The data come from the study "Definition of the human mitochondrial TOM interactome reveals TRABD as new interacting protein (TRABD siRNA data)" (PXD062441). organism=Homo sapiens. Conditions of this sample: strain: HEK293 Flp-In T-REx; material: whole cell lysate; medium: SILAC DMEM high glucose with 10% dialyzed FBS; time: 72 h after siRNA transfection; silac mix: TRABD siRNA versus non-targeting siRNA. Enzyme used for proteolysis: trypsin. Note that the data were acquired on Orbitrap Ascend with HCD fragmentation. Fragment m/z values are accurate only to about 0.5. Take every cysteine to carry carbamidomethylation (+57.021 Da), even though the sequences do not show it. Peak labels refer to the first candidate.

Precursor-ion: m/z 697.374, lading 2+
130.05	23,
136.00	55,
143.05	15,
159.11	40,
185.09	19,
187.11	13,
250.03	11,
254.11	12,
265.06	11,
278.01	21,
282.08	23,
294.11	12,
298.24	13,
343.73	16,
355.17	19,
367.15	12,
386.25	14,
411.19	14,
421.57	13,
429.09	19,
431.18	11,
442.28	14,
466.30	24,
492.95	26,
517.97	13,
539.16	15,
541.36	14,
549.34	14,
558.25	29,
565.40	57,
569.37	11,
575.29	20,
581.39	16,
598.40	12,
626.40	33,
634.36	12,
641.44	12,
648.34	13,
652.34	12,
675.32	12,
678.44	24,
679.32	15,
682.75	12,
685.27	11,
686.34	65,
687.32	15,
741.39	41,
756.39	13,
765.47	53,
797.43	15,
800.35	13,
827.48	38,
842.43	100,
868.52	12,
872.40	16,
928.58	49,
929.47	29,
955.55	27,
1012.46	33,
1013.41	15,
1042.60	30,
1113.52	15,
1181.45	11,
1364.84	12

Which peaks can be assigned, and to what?
y_5 (565.40), immonium Y (136.00), y_7 (765.47), y_8 (928.58), y_9 (1042.60), y_8 iso1 (929.47), b_4 (466.30), y_6 (678.44), y_3 (355.17), y_2 (254.11)

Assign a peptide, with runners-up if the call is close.
STYNYSLPITVK(+8)
Conf.: 0.99

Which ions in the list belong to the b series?
b4.

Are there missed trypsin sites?
Zero.